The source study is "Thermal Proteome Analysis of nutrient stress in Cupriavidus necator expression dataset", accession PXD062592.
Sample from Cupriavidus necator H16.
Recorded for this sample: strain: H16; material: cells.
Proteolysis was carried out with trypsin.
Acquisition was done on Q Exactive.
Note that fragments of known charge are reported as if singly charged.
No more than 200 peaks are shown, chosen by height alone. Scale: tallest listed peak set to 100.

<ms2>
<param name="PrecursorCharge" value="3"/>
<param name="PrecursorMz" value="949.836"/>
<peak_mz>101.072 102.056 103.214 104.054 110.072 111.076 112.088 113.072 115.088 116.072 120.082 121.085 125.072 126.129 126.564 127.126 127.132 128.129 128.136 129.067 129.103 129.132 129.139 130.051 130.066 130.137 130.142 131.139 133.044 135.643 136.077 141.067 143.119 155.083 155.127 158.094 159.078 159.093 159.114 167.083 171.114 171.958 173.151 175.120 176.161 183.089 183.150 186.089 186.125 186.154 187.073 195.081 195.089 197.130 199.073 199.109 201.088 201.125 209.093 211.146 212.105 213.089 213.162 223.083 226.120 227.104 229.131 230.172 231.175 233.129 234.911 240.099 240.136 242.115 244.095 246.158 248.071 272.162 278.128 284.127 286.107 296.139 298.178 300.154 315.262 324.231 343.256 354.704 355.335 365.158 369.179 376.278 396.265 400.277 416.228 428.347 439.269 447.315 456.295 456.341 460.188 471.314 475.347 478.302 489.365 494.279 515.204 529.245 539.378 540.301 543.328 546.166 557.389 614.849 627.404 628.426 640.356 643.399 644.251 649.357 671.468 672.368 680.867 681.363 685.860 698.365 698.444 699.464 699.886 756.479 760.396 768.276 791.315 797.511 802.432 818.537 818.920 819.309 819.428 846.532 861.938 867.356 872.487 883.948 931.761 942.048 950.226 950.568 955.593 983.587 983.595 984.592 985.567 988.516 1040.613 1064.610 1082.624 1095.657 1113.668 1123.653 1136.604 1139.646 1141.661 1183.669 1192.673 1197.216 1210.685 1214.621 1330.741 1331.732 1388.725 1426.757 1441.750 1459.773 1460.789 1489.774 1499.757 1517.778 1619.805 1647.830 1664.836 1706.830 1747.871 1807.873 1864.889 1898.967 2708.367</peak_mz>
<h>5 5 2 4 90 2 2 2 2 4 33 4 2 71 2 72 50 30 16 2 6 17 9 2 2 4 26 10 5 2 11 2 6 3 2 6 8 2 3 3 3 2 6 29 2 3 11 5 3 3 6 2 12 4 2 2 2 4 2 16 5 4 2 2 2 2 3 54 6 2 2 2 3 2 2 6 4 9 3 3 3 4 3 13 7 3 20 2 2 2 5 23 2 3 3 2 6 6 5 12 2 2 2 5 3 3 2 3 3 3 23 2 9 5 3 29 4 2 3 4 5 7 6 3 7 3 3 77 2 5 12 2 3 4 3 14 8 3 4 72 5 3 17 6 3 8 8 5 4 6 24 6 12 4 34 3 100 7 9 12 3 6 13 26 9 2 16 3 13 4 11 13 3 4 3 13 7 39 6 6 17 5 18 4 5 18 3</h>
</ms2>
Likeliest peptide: [TMT6plex]-LLTAAFHGTSC[Carbamidomethyl]EFTPLLSESPLAR (almost certain, 99%)
Modifications: a TMT 6/10/11-plex tag on the N-terminus and carbamidomethylation on C11; Elemental formula: C125[13C]4H204N31[15N]O38S; Bonds covered: 21 of 23; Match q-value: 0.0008; Protein match: NAD-glutamate dehydrogenase (gudB, Q0KBX7); Species: Cupriavidus necator; Neutral mass: 2846.486 Da
Ions assigned: 102.056 = Imm-E; 110.072 = Imm-H; 111.076 = Imm-H isotope; 112.088 = Imm-R-NH3; 120.082 = Imm-F; 121.085 = Imm-F isotope; 126.129 = reporter ion; 127.126 = reporter ion; 127.132 = reporter ion; 128.129 = reporter ion; 128.136 = reporter ion; 129.132 = reporter ion; 129.139 = reporter ion; 130.137 = reporter ion; 130.142 = reporter ion; 131.139 = reporter ion; 133.044 = Imm-C(cam); 141.067 = internal GT-H2O; 158.094 = y1-NH3; 159.078 = internal GT; 171.114 = internal TP-CO; 175.120 = y1; 183.150 = internal PL-CO; 195.089 = internal HG; 199.109 = internal TP; 201.125 = internal LS; 211.146 = internal PL; 229.131 = y2-NH3; 230.172 = whole tag; 231.175 = whole tag isotope; 246.158 = y2; 248.071 = internal SC[Carbamidomethyl]; 272.162 = y5^2+; 278.128 = internal HGT-H2O; 296.139 = internal HGT; 298.178 = internal SPL; 315.262 = a1; 324.231 = internal PLL; 343.256 = b1; 428.347 = a2; 439.269 = y4-NH3; 456.295 = y4; 456.341 = b2; 539.378 = b3-H2O; 540.301 = internal PLLSE; 543.328 = y5; 557.389 = b3; 614.849 = b10^2+; 628.426 = b4; 671.468 = a5; 672.368 = y6; 685.860 = b11-H2O^2+; 699.464 = b5; 818.537 = a6; 846.532 = b6; 872.487 = y8; 955.593 = a7; 983.587 = b7; 984.592 = b7 isotope; 985.567 = y9; 988.516 = b16^2+; 1040.613 = b8; 1064.610 = y10-H2O; 1082.624 = y10; 1113.668 = a9; 1123.653 = b9-H2O; 1141.661 = b9; 1183.669 = y11; 1210.685 = b10-H2O; 1330.741 = y12; 1388.725 = b11; 1459.773 = y13; 1460.789 = y13 isotope; 1489.774 = a12; 1499.757 = b12-H2O; 1517.778 = b12; 1619.805 = y14; 1664.836 = b13; 1706.830 = y15; 1747.871 = b14-H2O; 1807.873 = y16; 1864.889 = y17